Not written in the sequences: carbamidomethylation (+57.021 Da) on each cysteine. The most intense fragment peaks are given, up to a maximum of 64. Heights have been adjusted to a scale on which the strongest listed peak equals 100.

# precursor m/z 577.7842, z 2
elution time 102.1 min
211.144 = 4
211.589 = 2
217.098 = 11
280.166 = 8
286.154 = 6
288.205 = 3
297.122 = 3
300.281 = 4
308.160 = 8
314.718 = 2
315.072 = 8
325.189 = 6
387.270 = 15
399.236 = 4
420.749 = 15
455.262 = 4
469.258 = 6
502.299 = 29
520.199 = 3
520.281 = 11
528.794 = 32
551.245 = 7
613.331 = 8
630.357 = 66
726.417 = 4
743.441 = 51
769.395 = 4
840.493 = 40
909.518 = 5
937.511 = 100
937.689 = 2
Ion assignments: 630.357 (y5+) | 743.441 (y6+) | 840.493 (y7+) | 528.794 (precursor-H3PO4++) | 502.299 (y4+) | 387.270 (y3+) | 420.749 (y7++) | 217.098 (b2-H3PO4+) | 315.072 (b2+) | 613.331 (y5-NH3+) | 909.518 (y8-H3PO4+) | 726.417 (y6-NH3+) | 455.262 (y8-H3PO4++) | 211.144 (PL internal) | 769.395 (b7-H3PO4+) | 288.205 (y2+)
ID: FS[+79.9663]PLQDVLR - high
PTMs: phosphorylation on S2
Molecular formula: C49H80N13O17P
Theoretical neutral mass: 1153.5533 Da
Error: +0.5 ppm
Share of listed intensity explained: 64%
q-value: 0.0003
Source protein: Spindle and centriole-associated protein 1 (SPICE1, Q8N0Z3)
Location: 547-555
Taxon: Homo sapiens
Order taken from the database: F1-S2, L8-R9

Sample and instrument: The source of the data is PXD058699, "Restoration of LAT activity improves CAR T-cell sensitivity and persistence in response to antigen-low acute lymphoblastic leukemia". Sample species: Homo sapiens. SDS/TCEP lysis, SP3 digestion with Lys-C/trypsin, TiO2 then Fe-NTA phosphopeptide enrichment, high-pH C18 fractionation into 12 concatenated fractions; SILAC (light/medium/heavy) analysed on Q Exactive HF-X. Recorded for this sample: strain: Jurkat (CD22BBz CAR clone) co-incubated with NALM6; material: cells; time: 15 min co-incubation; extract: phosphopeptides (TiO2 and Fe-NTA enrichment); fraction: high pH fraction 5. Protease used: trypsin. Note that the data were acquired on Q Exactive HF-X with HCD fragmentation.